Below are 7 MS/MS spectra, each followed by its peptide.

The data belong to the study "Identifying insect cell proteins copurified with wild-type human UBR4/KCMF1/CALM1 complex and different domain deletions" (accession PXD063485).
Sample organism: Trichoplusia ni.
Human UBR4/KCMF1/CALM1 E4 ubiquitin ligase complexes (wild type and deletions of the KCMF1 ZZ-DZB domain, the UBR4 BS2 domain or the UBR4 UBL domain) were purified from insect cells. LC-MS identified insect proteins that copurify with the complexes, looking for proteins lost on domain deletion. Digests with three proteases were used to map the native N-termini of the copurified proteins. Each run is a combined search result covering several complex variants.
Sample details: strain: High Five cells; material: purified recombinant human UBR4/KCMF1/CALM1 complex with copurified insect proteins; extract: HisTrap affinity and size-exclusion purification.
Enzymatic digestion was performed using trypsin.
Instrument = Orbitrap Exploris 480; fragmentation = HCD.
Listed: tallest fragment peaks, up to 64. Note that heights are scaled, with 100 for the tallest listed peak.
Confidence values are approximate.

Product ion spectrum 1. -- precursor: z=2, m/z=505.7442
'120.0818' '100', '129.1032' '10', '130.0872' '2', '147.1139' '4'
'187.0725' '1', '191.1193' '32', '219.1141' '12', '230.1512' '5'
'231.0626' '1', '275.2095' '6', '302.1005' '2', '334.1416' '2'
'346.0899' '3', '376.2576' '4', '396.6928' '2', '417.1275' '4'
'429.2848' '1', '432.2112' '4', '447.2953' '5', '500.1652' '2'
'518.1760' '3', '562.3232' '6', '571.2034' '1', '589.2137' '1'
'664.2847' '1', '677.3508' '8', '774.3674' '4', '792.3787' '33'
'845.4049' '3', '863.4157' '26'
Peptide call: FADDDATKK, very high
Labelled peaks: 120.0818 is Imm-F, 129.1032 is y1-H2O, 130.0872 is y1-NH3, 147.1139 is y1, 187.0725 is int(AD), 191.1193 is a2, 219.1141 is b2, 230.1512 is int(TK), 231.0626 is int(DD), 275.2095 is y2, 302.1005 is int(ADD), 334.1416 is b3, 346.0899 is int(DDD), 376.2576 is y3, 396.6928 is y7²⁺, 417.1275 is int(ADDD), 429.2848 is y4-H2O, 432.2112 is y8²⁺, 447.2953 is y4, 562.3232 is y5, 677.3508 is y6, 774.3674 is y7-H2O, 792.3787 is y7, 845.4049 is y8-H2O, 863.4157 is y8

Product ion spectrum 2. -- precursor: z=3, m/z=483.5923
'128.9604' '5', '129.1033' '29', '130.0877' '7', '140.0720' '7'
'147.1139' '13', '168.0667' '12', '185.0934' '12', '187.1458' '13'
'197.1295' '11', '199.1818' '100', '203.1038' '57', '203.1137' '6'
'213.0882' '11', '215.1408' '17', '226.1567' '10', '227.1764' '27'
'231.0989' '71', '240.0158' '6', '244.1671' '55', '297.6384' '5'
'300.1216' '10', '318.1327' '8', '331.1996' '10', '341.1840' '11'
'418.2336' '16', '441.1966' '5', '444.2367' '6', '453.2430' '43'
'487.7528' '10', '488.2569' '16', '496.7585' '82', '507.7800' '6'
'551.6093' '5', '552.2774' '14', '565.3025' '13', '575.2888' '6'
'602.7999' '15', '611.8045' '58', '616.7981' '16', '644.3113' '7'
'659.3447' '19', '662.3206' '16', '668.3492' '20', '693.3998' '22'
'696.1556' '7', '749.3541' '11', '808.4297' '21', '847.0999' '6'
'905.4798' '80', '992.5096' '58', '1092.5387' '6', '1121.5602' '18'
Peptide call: LLTESPDKFSSPK, very high
Labelled peaks: 129.1033 is y1-H2O, 130.0877 is y1-NH3, 147.1139 is y1, 185.0934 is int(SP), 187.1458 is int(LT-CO), 197.1295 is int(LT-H2O), 199.1818 is a2, 203.1038 is int(TE-CO), 213.0882 is int(PD), 215.1408 is int(LT), 226.1567 is y2-H2O, 227.1764 is b2, 231.0989 is int(TE), 244.1671 is y2, 300.1216 is int(SPD), 318.1327 is int(TES), 331.1996 is y3, 341.1840 is int(PDK), 418.2336 is y4, 444.2367 is y8-H2O²⁺, 453.2430 is y8²⁺, 487.7528 is y9-H2O²⁺, 488.2569 is int(PDKF), 496.7585 is y9²⁺, 552.2774 is y10-H2O²⁺, 565.3025 is y5, 575.2888 is int(PDKFS), 602.7999 is y11-H2O²⁺, 611.8045 is y11²⁺, 659.3447 is y12-H2O²⁺, 662.3206 is int(PDKFSS), 668.3492 is y12²⁺, 693.3998 is y6, 808.4297 is y7, 905.4798 is y8, 992.5096 is y9, 1121.5602 is y10

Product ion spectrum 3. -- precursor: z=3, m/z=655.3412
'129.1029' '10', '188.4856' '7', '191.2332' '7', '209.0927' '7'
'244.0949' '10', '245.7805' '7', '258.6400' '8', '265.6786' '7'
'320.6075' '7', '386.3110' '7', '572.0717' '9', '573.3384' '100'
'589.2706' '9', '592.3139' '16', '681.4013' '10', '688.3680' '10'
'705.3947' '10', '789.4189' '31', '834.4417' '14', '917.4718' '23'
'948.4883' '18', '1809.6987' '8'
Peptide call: NKYSVLENVQTDPTSLR, very high
Labelled peaks: 244.0949 is int(EN), 573.3384 is y5, 592.3139 is b5, 688.3680 is y6, 705.3947 is b6, 789.4189 is y7, 834.4417 is b7, 917.4718 is y8, 948.4883 is b8

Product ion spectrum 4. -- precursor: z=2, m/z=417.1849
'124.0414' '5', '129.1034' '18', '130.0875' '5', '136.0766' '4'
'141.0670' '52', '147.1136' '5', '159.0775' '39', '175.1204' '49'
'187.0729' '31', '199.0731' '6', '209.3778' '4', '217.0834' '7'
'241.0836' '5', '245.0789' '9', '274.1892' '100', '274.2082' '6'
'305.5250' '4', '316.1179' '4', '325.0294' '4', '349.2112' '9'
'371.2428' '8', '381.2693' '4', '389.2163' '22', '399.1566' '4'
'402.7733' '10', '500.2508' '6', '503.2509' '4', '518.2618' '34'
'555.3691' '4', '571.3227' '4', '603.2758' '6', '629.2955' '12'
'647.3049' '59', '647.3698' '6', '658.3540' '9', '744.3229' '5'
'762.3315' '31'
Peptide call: ADEEDVR, very high
Labelled peaks: 159.0775 is a2, 175.1204 is y1, 187.0729 is b2, 217.0834 is int(DE-CO), 245.0789 is int(DE), 274.1892 is y2, 316.1179 is b3, 389.2163 is y3, 500.2508 is y4-H2O, 518.2618 is y4, 629.2955 is y5-H2O, 647.3049 is y5, 744.3229 is y6-H2O, 762.3315 is y6

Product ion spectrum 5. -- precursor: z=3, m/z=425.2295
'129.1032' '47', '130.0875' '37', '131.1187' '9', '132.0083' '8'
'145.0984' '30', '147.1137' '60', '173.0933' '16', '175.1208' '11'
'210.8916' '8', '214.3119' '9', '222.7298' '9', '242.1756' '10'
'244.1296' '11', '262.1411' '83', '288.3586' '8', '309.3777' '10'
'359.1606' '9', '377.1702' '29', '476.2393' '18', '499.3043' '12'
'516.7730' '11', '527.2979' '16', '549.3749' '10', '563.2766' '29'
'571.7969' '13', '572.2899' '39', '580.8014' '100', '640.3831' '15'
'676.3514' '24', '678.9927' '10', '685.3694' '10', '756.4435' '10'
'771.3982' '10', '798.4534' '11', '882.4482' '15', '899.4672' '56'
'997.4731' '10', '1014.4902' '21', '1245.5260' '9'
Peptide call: IQRLEASVDDK, very high
Labelled peaks: 129.1032 is y1-H2O, 130.0875 is y1-NH3, 147.1137 is y1, 244.1296 is y2-H2O, 262.1411 is y2, 359.1606 is y3-H2O, 377.1702 is y3, 476.2393 is y4, 516.7730 is y9²⁺, 527.2979 is int(QRLE), 563.2766 is y5, 571.7969 is y10-H2O²⁺, 572.2899 is y10-NH3²⁺, 580.8014 is y10²⁺, 640.3831 is b5, 798.4534 is b7

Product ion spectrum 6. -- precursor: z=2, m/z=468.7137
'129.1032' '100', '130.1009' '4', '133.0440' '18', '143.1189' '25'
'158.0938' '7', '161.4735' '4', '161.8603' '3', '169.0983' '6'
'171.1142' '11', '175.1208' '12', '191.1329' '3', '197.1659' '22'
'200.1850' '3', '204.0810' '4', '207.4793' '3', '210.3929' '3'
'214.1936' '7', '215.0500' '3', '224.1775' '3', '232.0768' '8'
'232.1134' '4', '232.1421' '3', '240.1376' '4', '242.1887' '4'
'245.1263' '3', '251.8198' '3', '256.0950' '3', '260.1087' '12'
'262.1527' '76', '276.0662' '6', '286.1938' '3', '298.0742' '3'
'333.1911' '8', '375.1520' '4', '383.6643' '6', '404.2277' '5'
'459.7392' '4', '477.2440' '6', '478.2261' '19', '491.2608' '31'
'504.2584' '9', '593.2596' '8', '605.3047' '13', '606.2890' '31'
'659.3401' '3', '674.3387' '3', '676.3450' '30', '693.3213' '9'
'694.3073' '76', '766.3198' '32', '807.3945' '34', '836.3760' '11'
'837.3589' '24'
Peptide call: VAC(+57.02)DSAASR, very high
Labelled peaks: 133.0440 is Imm-C(cam), 143.1189 is a2, 158.0938 is y1-NH3, 171.1142 is b2, 175.1208 is y1, 245.1263 is y2-NH3, 262.1527 is y2, 333.1911 is y3, 375.1520 is y7-NH3²⁺, 383.6643 is y7²⁺, 404.2277 is y4, 491.2608 is y5, 606.2890 is y6, 766.3198 is y7, 837.3589 is y8

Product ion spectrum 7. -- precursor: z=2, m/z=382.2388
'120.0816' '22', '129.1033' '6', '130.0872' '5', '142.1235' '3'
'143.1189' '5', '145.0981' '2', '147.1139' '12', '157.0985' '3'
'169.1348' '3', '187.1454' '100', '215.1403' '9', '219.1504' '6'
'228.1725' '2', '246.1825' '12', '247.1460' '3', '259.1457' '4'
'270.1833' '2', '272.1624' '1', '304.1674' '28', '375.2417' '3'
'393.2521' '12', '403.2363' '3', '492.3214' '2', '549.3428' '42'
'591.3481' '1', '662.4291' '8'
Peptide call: TLGVFVK, very high
Labelled peaks: 120.0816 is Imm-F, 129.1033 is y1-H2O, 130.0872 is y1-NH3, 147.1139 is y1, 157.0985 is int(GV), 187.1454 is a2, 215.1403 is b2, 219.1504 is int(VF-CO), 228.1725 is y2-H2O, 246.1825 is y2, 247.1460 is int(VF), 270.1833 is int(LGV), 272.1624 is b3, 304.1674 is int(GVF), 375.2417 is y3-H2O, 393.2521 is y3, 403.2363 is int(GVFV), 492.3214 is y4, 549.3428 is y5, 662.4291 is y6